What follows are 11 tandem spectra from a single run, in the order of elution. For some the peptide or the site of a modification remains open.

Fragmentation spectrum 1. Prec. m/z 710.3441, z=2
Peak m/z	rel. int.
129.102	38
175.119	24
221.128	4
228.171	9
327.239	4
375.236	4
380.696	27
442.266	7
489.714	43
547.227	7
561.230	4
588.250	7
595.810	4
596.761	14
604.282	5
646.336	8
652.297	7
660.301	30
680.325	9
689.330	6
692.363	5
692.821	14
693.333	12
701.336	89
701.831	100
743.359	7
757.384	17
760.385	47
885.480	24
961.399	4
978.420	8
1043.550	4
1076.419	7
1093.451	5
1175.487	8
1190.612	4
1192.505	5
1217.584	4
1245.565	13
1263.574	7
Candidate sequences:
  VKVDCDHYRER	very strong, 99%
Mods: none
Ion assignments: 175.119 y1; 228.171 b2; 327.239 b3; 380.696 y5²⁺; 442.266 b4; 489.714 y7²⁺; 547.227 y8²⁺; 588.250 y9-NH3²⁺; 596.761 y9²⁺; 652.297 y10-NH3²⁺; 660.301 b6; 701.336 p-H2O²⁺; 701.831 p-NH3²⁺; 743.359 y5-NH3; 760.385 y5; 961.399 y7-NH3; 978.420 y7; 1076.419 y8-NH3; 1093.451 y8; 1175.487 y9-NH3; 1192.505 y9; 1245.565 b10

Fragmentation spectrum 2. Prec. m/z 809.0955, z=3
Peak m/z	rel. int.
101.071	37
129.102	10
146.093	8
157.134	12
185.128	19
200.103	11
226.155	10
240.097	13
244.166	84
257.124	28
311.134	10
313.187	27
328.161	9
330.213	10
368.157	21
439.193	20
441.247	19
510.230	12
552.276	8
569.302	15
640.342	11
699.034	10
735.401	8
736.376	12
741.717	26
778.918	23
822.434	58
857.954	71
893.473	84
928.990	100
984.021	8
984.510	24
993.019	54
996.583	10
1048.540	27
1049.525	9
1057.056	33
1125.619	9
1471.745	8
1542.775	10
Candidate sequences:
  LAQQQAAASSSSGLELERPASVPK	very strong, 99%
Mods: none
Ion assignments: 101.071 imm. Q; 129.102 y1-H2O; 157.134 a2; 185.128 b2; 200.103 internal AQ; 226.155 y2-H2O; 244.166 y2; 257.124 internal QQ; 313.187 b3; 328.161 internal AQQ; 441.247 b4; 552.276 b5-NH3; 569.302 b5; 640.342 b6; 735.401 y14²⁺; 778.918 y15²⁺; 822.434 y16²⁺; 857.954 y17²⁺; 893.473 y18²⁺; 928.990 y19²⁺; 984.021 y20-H2O²⁺; 984.510 y20-NH3²⁺; 993.019 y20²⁺; 996.583 y9; 1048.540 y21-NH3²⁺; 1057.056 y21²⁺; 1125.619 y10; 1542.775 b16

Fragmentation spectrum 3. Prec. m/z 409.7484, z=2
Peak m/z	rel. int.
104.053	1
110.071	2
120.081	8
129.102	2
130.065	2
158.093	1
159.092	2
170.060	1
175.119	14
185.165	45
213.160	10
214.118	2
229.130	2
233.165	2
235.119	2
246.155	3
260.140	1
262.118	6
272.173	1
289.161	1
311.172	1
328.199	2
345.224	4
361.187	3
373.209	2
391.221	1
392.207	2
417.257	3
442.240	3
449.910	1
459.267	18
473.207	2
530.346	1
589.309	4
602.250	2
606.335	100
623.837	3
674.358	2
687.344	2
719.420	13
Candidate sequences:
  VIFNVAR	very strong, 99%
Mods: none
Ion assignments: 120.081 imm. F; 158.093 y1-NH3; 175.119 y1; 185.165 a2; 213.160 b2; 214.118 internal NV; 229.130 y2-NH3; 246.155 y2; 262.118 internal FN; 328.199 y3-NH3; 345.224 y3; 361.187 internal FNV; 442.240 y4-NH3; 459.267 y4; 589.309 y5-NH3; 606.335 y5; 719.420 y6

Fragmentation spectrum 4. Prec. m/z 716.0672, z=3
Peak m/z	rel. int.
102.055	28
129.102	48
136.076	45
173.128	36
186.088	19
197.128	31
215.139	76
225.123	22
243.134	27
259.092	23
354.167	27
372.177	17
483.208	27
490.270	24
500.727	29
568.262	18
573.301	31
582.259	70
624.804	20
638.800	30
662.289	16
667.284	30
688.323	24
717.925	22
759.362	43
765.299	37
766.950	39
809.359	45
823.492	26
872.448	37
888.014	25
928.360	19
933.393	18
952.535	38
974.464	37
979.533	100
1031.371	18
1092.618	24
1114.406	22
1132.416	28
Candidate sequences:
  ELEELVNVKIPENLHNKK	strong, 90%
Mods: none
Ion assignments: 102.055 a1; 129.102 y1-H2O; 215.139 a2; 225.123 b2-H2O; 243.134 b2; 354.167 b3-H2O; 372.177 b3; 483.208 b4-H2O; 490.270 y8²⁺; 766.950 y13²⁺; 823.492 y14²⁺; 888.014 y15²⁺; 952.535 y16²⁺; 979.533 y8; 1092.618 y9
Likely also present: RFNEDCYCTIGQVGNTQHMNEMSGK (4+, m/z 716.31): 662.289 b5; 765.299 b6; 928.360 b7; 933.393 y8; 1031.371 b8; 1132.416 b9

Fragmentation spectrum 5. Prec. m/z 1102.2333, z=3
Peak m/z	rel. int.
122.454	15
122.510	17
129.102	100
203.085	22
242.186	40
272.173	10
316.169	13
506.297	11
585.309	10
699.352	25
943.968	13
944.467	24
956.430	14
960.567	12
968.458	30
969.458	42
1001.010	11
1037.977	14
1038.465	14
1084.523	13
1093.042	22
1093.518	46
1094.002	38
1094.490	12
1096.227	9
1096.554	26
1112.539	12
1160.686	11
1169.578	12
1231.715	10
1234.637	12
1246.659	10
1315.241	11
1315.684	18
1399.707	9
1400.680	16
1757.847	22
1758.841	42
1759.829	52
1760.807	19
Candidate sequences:
  TATETTAHWITNKEATSTEASINIARPYVK	weak, 60%
Ion assignments: 129.102 y1-H2O; 506.297 y4; 960.567 y8; 1096.227 p-H2O³⁺; 1096.554 p-NH3³⁺; 1112.539 b10; 1160.686 y10; 1231.715 y11; 1246.659 y22²⁺

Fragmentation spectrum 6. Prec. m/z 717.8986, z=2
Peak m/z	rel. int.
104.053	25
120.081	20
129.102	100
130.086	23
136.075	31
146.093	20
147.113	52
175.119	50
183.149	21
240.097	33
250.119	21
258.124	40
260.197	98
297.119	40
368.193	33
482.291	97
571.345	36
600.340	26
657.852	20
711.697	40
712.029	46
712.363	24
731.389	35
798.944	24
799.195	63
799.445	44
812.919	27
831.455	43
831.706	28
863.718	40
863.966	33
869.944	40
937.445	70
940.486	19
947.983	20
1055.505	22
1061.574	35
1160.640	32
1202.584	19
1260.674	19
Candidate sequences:
  AWVDSGRVLLYR	strong, 90%
Mods: none
Ion assignments: 136.075 imm. Y; 175.119 y1; 258.124 b2; 482.291 y8²⁺; 1061.574 y9-NH3; 1160.640 y10-NH3; 1260.674 b11

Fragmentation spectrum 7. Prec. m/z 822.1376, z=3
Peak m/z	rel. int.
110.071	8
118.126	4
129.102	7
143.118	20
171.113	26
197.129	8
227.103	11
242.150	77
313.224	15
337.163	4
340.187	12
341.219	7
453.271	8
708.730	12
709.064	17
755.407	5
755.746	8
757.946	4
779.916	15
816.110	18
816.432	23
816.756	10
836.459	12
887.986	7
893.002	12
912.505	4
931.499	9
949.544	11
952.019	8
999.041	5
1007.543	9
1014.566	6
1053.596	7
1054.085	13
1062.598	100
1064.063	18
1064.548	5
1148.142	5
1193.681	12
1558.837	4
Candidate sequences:
  GLAVPEILLGGNHPAIEKWKHGK	strong, 90%
Mods: none
Ion assignments: 110.071 imm. H; 129.102 y1-H2O; 143.118 a2; 171.113 b2; 197.129 internal VP; 227.103 internal PE; 242.150 b3; 313.224 a4; 340.187 internal PEI; 341.219 b4; 453.271 internal PEIL; 779.916 y14²⁺; 836.459 y15²⁺; 893.002 y16²⁺; 912.505 y7; 949.544 y17²⁺; 1053.596 b20-H2O²⁺; 1054.085 b20-NH3²⁺; 1062.598 b20²⁺; 1193.681 y10; 1558.837 y14

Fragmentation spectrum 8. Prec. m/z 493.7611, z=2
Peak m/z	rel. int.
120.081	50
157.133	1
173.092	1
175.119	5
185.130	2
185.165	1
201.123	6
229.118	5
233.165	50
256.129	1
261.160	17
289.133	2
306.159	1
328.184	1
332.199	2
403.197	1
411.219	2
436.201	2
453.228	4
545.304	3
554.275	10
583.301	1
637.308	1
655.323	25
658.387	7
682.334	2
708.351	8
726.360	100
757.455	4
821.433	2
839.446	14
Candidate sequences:
  FLATTFMR	very strong, 99%
Mods: none
Ion assignments: 120.081 imm. F; 157.133 internal LA-CO; 173.092 internal AT; 175.119 y1; 185.130 internal LA; 233.165 a2; 261.160 b2; 289.133 y2-NH3; 306.159 y2; 332.199 b3; 411.219 y7-H2O²⁺; 436.201 y3-NH3; 453.228 y3; 554.275 y4; 637.308 y5-H2O; 655.323 y5; 708.351 y6-H2O; 726.360 y6; 821.433 y7-H2O; 839.446 y7
Likely also present: DLVLQELR (2+, m/z 493.29): 229.118 b2; 328.184 b3; 545.304 y4; 658.387 y5; 757.455 y6

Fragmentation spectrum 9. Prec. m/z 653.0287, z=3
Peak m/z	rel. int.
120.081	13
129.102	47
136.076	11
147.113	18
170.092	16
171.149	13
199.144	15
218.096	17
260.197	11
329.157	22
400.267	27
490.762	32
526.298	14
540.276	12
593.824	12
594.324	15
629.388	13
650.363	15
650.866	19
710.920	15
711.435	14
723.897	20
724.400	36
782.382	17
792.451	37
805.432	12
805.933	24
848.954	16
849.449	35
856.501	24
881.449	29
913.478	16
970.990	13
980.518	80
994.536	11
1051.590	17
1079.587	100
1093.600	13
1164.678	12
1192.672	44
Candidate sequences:
  NMKYYPIRFVNGTLLK	strong, 90%
Mods: none
Ion assignments: 120.081 imm. F; 129.102 y1-H2O; 136.076 imm. Y; 147.113 y1; 218.096 a2; 260.197 y2; 629.388 y11²⁺; 710.920 y12²⁺; 792.451 y13²⁺; 849.449 b14²⁺; 856.501 y14²⁺

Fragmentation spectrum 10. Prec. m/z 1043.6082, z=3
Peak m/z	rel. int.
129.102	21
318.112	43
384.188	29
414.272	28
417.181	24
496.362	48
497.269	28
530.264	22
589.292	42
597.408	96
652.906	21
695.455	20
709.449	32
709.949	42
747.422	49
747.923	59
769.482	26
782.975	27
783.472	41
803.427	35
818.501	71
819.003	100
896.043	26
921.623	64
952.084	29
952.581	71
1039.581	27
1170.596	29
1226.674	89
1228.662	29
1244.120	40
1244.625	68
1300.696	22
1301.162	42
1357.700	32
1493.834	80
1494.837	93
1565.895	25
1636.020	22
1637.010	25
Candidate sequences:
  RIIITPKVPASQIFAPGLPVQVTIKDQQA	strong, 90%
Mods: none
Ion assignments: 384.188 internal PASQ; 496.362 b4; 497.269 internal PASQI; 589.292 y5; 597.408 b5; 652.906 b12²⁺; 709.449 b13²⁺; 709.949 b13²⁺ 13C; 747.422 y14²⁺; 747.923 y14²⁺ 13C; 782.975 b14²⁺; 783.472 b14²⁺ 13C; 803.427 y7; 818.501 b15²⁺; 819.003 b15²⁺ 13C; 921.623 b8; 952.084 b18²⁺; 1226.674 y11; 1493.834 y14; 1494.837 y14 13C
Likely also present: MDAVLLFSGQGAQKVGMGKDLYDQYPVAK (3+, m/z 1043.87): 318.112 b3; 414.272 y4; 417.181 b4; 530.264 b5

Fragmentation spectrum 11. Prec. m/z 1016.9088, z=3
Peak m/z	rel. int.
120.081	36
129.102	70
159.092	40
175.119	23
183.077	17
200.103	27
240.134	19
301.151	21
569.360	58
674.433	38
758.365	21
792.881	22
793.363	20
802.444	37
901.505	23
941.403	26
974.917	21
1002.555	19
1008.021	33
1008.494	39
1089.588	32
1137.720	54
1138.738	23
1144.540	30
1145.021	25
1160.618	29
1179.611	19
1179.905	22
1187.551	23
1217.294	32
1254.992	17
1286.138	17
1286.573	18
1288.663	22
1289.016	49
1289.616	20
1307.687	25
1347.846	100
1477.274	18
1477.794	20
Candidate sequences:
  GREPASNNDFVSKLSVPIPNKILNLAVR	weak, 60%
Ion assignments: 120.081 imm. F; 175.119 y1; 569.360 y10²⁺; 674.433 y12²⁺; 792.881 b15-H2O²⁺; 941.403 b9; 1137.720 y10; 1187.551 b11; 1347.846 y12

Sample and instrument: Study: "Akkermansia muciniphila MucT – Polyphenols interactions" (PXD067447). The analysed material came from Akkermansia muciniphila ATCC BAA-835. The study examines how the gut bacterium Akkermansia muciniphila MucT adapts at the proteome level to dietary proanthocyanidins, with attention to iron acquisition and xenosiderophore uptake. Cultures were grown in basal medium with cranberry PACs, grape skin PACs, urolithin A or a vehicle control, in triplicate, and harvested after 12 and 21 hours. The digest was prepared with trypsin. Instrument: Orbitrap Exploris 480 (fragmentation by HCD).